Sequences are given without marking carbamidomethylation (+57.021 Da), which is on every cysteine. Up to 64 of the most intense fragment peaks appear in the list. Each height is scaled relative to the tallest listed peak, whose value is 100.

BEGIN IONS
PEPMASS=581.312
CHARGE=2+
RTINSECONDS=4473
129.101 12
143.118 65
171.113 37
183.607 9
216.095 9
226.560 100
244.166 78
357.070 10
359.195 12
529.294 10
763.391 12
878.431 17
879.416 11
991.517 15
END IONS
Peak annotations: 244.166: y_2, 359.195: y_3, 529.294: y_5, 763.391: y_7, 878.431: y_8, 991.517: y_9, 171.113: b_2, 129.101: y_1-H2O, 143.118: a_2
Call: GILDAYGLDPK (99%)
Mods: none
Formula: C53H84N12O17
Explained intensity: 65%
Cleavages seen: 6 of 10
Source protein: Glucose-6-phosphate isomerase (pgi, A0A1M7T726)

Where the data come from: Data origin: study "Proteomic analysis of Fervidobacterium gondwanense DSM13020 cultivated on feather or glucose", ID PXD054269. The sample was obtained from Fervidobacterium gondwanense DSM 13020. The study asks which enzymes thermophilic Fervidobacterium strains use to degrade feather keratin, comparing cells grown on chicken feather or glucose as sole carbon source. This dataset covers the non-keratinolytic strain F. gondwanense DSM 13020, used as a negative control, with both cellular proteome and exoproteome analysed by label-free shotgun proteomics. Recorded for this sample: strain: DSM 13020; genome: CP126501. Cleavage enzyme: trypsin. Tandem mass spectra were obtained on Orbitrap Exploris 480.